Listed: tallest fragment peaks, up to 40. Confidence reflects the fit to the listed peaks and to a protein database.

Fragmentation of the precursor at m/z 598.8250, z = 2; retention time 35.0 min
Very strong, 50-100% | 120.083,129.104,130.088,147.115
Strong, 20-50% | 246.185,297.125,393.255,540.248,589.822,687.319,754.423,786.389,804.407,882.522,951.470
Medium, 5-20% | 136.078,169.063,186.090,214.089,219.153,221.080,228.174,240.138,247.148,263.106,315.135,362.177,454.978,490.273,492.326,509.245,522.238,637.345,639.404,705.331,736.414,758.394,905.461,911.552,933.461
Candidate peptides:
1) EGQKDFVFVK - 99%
Theoretical neutral mass: 1195.6237 Da | Precursor mass error: +9.8 ppm | Explained intensity: 84% | Bonds covered: 6 of 9 | Protein: Leucine-rich repeat and IQ domain-containing protein 3 (LRRIQ3, A6PVS8) | Order not fixed by the main ion series: E1-Q3, D5-F6
Marked peaks:
* 120.083 = F immonium
* 129.104 = y1-H2O
* 130.088 = y1-NH3
* 147.115 = y1
* 169.063 = b2-H2O
* 186.090 = GQ internal
* 219.153 = FV-CO internal
* 228.174 = y2-H2O
* 246.185 = y2
* 247.148 = FV internal
* 263.106 = DF internal
* 297.125 = b3-H2O
* 315.135 = b3
* 362.177 = DFV internal
* 393.255 = y3
* 490.273 = KDFV internal
* 492.326 = y4
* 509.245 = DFVF internal
* 540.248 = b5-H2O
* 589.822 = parent-H2O(2+)
* 687.319 = b6-H2O
* 705.331 = b6
* 736.414 = y6-H2O
* 754.423 = y6
* 786.389 = b7-H2O
* 804.407 = b7
* 882.522 = y7
* 933.461 = b8-H2O
* 951.470 = b8

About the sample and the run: The sample comes from Homo sapiens. Digested with trypsin. Fragment ions were generated by HCD.